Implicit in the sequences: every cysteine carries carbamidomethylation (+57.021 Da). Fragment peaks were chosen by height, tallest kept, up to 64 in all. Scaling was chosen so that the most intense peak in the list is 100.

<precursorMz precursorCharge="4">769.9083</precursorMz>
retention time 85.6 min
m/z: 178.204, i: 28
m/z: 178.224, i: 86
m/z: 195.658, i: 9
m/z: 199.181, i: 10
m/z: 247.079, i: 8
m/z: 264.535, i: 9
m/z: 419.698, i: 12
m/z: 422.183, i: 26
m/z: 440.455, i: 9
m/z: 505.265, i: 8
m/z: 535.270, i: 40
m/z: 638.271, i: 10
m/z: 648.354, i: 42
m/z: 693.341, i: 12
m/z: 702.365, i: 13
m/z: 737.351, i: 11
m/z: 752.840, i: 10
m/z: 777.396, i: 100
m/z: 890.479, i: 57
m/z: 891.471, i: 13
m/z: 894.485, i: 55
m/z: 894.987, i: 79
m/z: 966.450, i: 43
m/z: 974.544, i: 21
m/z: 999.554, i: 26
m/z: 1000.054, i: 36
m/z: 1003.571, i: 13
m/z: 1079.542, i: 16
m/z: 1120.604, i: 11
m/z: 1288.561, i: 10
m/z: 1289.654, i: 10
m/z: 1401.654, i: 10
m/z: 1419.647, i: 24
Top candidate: MHGGGPTVTAGLPLPK(+114.04)AYIQENLELVEK
Certainty: doubtful
Close rivals: MHGGGPTVTAGLPLPKAYIQENLELVEK(+114.04), doubtful
Observed mass: 3075.604 Da
Peak annotations, assuming the first:
m/z: 178.204, i: 28, id: ?
m/z: 178.224, i: 86, id: ?
m/z: 195.658, i: 9, id: ?
m/z: 199.181, i: 10, id: ?
m/z: 247.079, i: 8, id: ?
m/z: 264.535, i: 9, id: ?
m/z: 419.698, i: 12, id: b9++
m/z: 422.183, i: 26, id: ?
m/z: 440.455, i: 9, id: ?
m/z: 505.265, i: 8, id: ?
m/z: 535.270, i: 40, id: ?
m/z: 638.271, i: 10, id: b7
m/z: 648.354, i: 42, id: ?
m/z: 693.341, i: 12, id: ?
m/z: 702.365, i: 13, id: ?
m/z: 737.351, i: 11, id: b8
m/z: 752.840, i: 10, id: ?
m/z: 777.396, i: 100, id: ?
m/z: 890.479, i: 57, id: ?
m/z: 891.471, i: 13, id: ?
m/z: 894.485, i: 55, id: y14++
m/z: 894.987, i: 79, id: y14++ isotope
m/z: 966.450, i: 43, id: b11
m/z: 974.544, i: 21, id: ?
m/z: 999.554, i: 26, id: y16++
m/z: 1000.054, i: 36, id: y16++ isotope
m/z: 1003.571, i: 13, id: ?
m/z: 1079.542, i: 16, id: b12
m/z: 1120.604, i: 11, id: ?
m/z: 1288.561, i: 10, id: ?
m/z: 1289.654, i: 10, id: b14
m/z: 1401.654, i: 10, id: ?
m/z: 1419.647, i: 24, id: ?

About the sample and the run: The sample is from Homo sapiens. Recorded for this sample: strain: HEK293T; material: cells; genotype: mysterin RING finger and RZ finger mutant (H4014N/H4509A) overexpression; extract: K-ε-GG ubiquitin remnant peptide enrichment. Cleaved with trypsin. Measured on Orbitrap Fusion Lumos (HCD).